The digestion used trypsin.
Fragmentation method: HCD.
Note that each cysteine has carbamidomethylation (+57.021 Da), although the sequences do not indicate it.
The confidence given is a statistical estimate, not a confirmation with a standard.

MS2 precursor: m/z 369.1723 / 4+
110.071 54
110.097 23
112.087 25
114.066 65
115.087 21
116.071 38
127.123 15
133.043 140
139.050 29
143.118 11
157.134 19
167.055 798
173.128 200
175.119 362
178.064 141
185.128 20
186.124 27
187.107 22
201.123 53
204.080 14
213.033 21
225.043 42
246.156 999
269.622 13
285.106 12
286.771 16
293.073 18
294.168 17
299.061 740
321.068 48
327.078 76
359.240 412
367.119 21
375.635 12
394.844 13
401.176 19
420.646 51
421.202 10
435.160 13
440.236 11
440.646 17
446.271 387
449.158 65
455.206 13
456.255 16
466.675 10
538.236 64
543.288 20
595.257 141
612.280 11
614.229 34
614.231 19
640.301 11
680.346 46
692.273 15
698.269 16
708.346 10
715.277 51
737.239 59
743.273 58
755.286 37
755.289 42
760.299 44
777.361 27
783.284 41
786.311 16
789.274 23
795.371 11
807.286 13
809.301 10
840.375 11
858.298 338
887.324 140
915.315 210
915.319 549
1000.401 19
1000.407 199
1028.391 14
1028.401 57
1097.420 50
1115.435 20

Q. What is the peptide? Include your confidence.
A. CCHREDGLSLAR
Confidence: confident

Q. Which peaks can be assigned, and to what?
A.
175.12 y1
246.16 y2
359.24 y3
446.27 y4
321.07 b2
614.23 b4
743.27 b5
858.30 b6
286.77 b6+++
915.32 b7
1028.40 b8
1115.44 b9
420.65 b6-H2O++
449.16 b7-H2O++
1097.42 b9-H2O
133.04 a1
293.07 a2
715.28 a5
887.32 a7
1000.41 a8
157.13 int. LA-CO
173.13 int. LS-CO
185.13 int. LA
201.12 int. LS
294.17 int. HR
401.18 int. RED
538.24 int. HRED
110.07 imm H
112.09 imm R-NH3

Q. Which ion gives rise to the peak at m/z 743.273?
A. You are looking at b5 at m/z 743.273, which corresponds to the first 5 residues (CCHRE), charge 1+.